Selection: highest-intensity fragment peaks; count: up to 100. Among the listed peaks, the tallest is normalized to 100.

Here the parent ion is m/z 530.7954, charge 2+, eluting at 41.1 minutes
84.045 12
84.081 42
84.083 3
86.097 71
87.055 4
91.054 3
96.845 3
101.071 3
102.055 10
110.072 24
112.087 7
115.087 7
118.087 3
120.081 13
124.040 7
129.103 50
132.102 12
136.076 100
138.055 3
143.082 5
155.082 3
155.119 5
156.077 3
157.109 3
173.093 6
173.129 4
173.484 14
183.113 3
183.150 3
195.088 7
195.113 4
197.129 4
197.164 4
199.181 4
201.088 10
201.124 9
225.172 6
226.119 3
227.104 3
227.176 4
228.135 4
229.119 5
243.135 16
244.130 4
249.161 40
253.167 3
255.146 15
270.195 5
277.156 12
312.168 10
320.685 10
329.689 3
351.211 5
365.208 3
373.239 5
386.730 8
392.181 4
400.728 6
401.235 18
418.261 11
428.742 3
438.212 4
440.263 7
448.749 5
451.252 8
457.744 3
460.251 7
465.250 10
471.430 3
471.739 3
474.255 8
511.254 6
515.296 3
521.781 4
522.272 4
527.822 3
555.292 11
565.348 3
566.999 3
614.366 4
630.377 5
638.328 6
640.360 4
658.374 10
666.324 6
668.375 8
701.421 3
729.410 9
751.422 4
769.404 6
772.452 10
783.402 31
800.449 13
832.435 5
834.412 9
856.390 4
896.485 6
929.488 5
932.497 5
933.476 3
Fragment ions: 84.045 is Imm-E-18, 84.081 is Imm-K-17, 86.097 is Imm-L/I, 102.055 is Imm-E, 112.087 is Imm-R-17, 132.102 is y1, 243.135 is y2-18, 253.167 is b2-17, 270.195 is b2, 320.685 is b5-18^2, 329.689 is b5^2, 365.208 is b6^2, 373.239 is a3, 400.728 is b7^2, 401.235 is b3, 465.250 is b8^2, 630.377 is a5, 640.360 is b5-18, 658.374 is b5, 701.421 is a6, 729.410 is b6, 772.452 is a7, 800.449 is b7, 929.488 is b8
Best candidate: RLMKEAAEL
ID confidence: confident
Other contenders: none in contention
Formula: C45H81N13O14S | Mass error: +1.5 ppm | Share of listed intensity explained: 31% | Protein match: Ubiquitin-conjugating enzyme E2 J1 (UBE2J1, Q9Y385) | Position in protein: 14-22 | Observed mass: 1059.576 Da | Residues whose order the peaks leave open: R1-L2, K4-E5
Probable second peptide in the scan: YLDIDKGHV (2+), giving 118.087 is y1, 255.146 is y2, 277.156 is b2, 312.168 is y3, 392.181 is b3, 440.263 is y4, 555.292 is y5, 668.375 is y6, 783.402 is y7, 896.485 is y8

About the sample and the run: Source species: Homo sapiens. Experimental condition: run type: fraction series; strain: SK-N-MC expressing HLA-A*02:01; material: cells; health: Ewing sarcoma; treatment: interferon gamma; dose: 100 IU/mL; time: 24 h; extract: HLA class I peptides (bb7.2 immunoprecipitation); fraction: 6. There was no protease digestion in this experiment. Fragmentation was carried out by HCD, with Orbitrap Fusion as the instrument.